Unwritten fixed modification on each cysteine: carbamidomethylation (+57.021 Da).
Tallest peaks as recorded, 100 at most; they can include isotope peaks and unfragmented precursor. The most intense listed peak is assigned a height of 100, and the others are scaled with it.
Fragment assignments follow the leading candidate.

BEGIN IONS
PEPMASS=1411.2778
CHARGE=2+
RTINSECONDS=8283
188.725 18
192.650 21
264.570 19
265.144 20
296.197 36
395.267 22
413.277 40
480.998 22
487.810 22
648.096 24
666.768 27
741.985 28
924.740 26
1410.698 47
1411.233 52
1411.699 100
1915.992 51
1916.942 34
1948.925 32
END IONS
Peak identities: {"1915.99": "y17", "413.28": "b4", "296.20": "b3-H2O", "395.27": "b4-H2O"}
Suggested sequence: LTVVVPLAIPHMTSENTVLQGYTIPK (possible)

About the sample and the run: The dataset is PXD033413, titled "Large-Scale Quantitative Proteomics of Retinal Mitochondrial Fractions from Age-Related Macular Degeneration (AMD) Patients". This sample is of Homo sapiens origin. The sample: material: retinal pigment epithelium, organelle-enriched fraction; clinical group: early AMD (Minnesota Grading System stage 2). Digestion of the proteins employed trypsin. The data come from Orbitrap Fusion Lumos.